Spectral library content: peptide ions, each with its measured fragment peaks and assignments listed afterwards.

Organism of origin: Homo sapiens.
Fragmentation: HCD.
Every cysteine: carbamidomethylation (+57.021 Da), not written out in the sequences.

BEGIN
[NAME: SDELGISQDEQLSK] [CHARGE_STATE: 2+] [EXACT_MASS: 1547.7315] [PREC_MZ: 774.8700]
m/z | RelativeIntensity | label
--- | --- | ---
119.077 | 2 | 
120.081 | 2 | 
129.102 | 4 | y1-H2O
130.087 | 2 | y1-NH3
143.118 | 3 | 
147.112 | 5 | y1
151.839 | 2 | 
157.060 | 2 | 
175.071 | 11 | a2
175.118 | 3 | 
197.126 | 3 | 
203.066 | 31 | b2
216.598 | 2 | 
230.169 | 2 | 
232.138 | 3 | 
234.143 | 6 | y2
243.131 | 4 | internal-EL
245.074 | 5 | internal-DE
253.096 | 3 | 
253.315 | 2 | 
273.128 | 3 | 
282.613 | 2 | 
313.023 | 6 | 
314.100 | 4 | b3-H2O
332.107 | 56 | b3
347.227 | 4 | y3
399.187 | 4 | 
400.172 | 4 | 
425.480 | 3 | 
426.205 | 5 | 
427.187 | 3 | 
445.193 | 12 | b4
474.218 | 4 | a5
475.286 | 5 | y4
484.203 | 7 | b5-H2O
497.244 | 7 | 
502.213 | 22 | b5
570.897 | 3 | 
587.298 | 4 | y5-NH3
588.223 | 4 | 
604.326 | 7 | y5
719.352 | 12 | y6
725.313 | 4 | 
847.409 | 13 | y7
888.417 | 4 | 
934.444 | 100 | y8
935.435 | 20 | 
1047.530 | 16 | y9
1104.547 | 63 | y10
1217.638 | 7 | y11
END
Certainty: 99%